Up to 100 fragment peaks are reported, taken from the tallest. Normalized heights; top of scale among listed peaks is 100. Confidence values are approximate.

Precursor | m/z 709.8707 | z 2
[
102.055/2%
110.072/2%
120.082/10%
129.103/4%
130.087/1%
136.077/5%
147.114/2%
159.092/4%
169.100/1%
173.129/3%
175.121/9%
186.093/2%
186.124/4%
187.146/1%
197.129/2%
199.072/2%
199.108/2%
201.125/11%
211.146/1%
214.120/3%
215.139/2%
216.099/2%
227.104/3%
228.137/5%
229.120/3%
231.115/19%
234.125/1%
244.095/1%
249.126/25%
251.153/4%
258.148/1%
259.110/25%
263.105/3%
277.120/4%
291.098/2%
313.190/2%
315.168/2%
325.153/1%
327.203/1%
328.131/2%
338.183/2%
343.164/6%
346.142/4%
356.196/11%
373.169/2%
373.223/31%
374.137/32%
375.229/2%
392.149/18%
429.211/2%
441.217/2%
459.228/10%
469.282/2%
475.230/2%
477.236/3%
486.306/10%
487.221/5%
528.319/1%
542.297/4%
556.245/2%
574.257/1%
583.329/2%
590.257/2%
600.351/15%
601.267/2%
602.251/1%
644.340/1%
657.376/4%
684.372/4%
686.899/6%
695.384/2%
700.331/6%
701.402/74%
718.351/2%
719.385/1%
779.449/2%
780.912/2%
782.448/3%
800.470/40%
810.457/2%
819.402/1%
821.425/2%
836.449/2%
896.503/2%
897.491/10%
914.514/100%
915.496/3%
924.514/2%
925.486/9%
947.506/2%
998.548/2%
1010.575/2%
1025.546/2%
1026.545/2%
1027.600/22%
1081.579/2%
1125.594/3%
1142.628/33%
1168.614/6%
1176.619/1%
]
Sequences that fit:
1. EFDINVTNLPTR 0.99
Molecular formula: C62H99N17O21; Monoisotopic mass: 1417.7201 Da; Share of listed intensity explained: 78%; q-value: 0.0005; Neutral mass: 1417.727 Da; Stretches of unproven order: E1-F2, P10-T11
What each peak is: {"102.06": "a1", "120.08": "Imm-F", "173.13": "VT-CO internal", "175.12": "y1", "186.12": "NV-CO internal", "199.11": "PT internal", "201.13": "VT internal", "211.15": "LP internal", "214.12": "NV internal", "216.10": "TN internal", "228.14": "IN internal", "229.12": "DI internal", "249.13": "a2", "259.11": "b2-H2O", "263.11": "FD internal", "277.12": "b2", "315.17": "NVT internal", "327.20": "INV internal", "343.16": "DIN internal", "356.20": "y3-NH3", "373.22": "y3", "374.14": "b3-H2O", "392.15": "b3", "429.21": "NVTN internal", "469.28": "y4-NH3", "486.31": "y4", "487.22": "b4-H2O", "583.33": "y5-NH3", "600.35": "y5", "601.27": "b5-H2O", "602.25": "b5-NH3", "684.37": "y6-NH3", "700.33": "b6-H2O", "701.40": "y6", "718.35": "b6", "800.47": "y7", "819.40": "b7", "896.50": "y8-H2O", "897.49": "y8-NH3", "914.51": "y8", "1010.58": "y9-NH3", "1027.60": "y9", "1125.59": "y10-NH3", "1142.63": "y10"}

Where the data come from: Digestion enzyme: trypsin. Instrument: Orbitrap Fusion Lumos, HCD.